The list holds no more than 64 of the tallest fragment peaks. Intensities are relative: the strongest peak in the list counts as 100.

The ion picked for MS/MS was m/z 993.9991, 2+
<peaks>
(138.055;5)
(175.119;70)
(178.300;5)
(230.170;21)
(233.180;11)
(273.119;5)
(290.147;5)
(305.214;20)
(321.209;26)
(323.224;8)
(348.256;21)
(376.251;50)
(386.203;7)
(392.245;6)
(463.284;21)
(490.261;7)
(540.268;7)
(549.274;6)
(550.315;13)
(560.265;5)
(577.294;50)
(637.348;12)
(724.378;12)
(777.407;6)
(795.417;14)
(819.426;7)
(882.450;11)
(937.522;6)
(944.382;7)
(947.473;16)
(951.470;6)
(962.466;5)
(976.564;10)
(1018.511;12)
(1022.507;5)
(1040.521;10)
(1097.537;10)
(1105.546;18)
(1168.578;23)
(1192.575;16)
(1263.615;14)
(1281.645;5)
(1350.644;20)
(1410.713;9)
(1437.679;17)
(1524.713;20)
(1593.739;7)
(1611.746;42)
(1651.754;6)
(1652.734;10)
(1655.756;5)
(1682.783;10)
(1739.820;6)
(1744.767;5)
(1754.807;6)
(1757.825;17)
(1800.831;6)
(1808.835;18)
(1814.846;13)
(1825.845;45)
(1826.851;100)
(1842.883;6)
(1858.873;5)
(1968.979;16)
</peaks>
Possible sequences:
1. (tmtpro)-ASSSSASSAGALESSLDR (prob. 99%)
Molecular formula: C73[13C]7H136N22[15N]2O34
Error: +0.5 ppm
Backbone bonds with an ion: 15 of 17
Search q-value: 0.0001
Protein: Regulation of nuclear pre-mRNA domain-containing protein 2 (Rprd2, Q6NXI6)
Residues: 12-29
Stretches of unproven order: L12-E13, S15-L16
Explained peaks: y1 (175.12), b1 (376.25), y5 (577.29), y17 (1611.75), b11 (1168.58), b2 (463.28), a1 (348.26), cleaved tag (305.21), y16 (1524.71), y14 (1350.64), y11 (1105.55), y15 (1437.68), y9 (947.47), y12 (1192.58), b6 (795.42), y13 (1263.62), b3 (550.32), y10 (1018.51), b5 (724.38), b4 (637.35), b7 (882.45), b10 (1097.54), b9 (1040.52), b13 (1410.71), y7 (819.43), y3-NH3 (386.20), y4 (490.26), y17-H2O (1593.74), b6-H2O (777.41), b8-H2O (951.47), b9-H2O (1022.51), y5-NH3 (560.27), y2-NH3 (273.12), y2 (290.15)

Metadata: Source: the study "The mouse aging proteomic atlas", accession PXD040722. In terms of species, the sample is from Mus musculus. The sample: strain: C57BL/6J; genotype: wild type; mixed in run: ages 6, 15, 24 and 30 months. The proteins had been digested by trypsin. Mass spectrometer: Orbitrap Fusion Lumos.